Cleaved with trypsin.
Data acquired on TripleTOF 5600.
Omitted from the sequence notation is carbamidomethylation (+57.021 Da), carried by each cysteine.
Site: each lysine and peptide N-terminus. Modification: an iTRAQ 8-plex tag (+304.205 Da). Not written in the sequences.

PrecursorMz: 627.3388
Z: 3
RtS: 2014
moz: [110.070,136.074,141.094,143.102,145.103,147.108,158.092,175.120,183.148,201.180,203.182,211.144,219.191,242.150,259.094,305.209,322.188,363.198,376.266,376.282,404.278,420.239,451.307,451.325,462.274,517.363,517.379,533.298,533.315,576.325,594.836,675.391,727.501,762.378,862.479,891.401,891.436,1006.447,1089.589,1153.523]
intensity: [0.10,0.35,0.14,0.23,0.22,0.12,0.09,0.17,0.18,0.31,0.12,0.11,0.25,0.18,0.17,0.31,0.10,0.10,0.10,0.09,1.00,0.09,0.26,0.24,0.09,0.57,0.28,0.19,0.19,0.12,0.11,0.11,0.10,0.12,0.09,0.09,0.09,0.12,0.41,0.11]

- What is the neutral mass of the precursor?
  With 1.00728 as the proton mass, (m/z − 1.00728) × 3 = 1878.995 Da.

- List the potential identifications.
  VIPIFN[Deamidated]ENDAVSTR
Confidence: 98%

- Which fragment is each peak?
  y1-17 = 158.092, y1 = 175.120, tag ion = 305.209, y3 = 363.198, a1 = 376.282, b1 = 404.278, y4 = 462.274, b2 = 517.363, y5 = 533.298, b4 = 727.501, y7 = 762.378, y8 = 891.401, y9 = 1006.447, y10 = 1153.523

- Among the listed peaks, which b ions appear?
  b1, b2 and b4.

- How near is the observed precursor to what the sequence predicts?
  That is an error of -2.6 ppm, since the calculated m/z is 627.3404.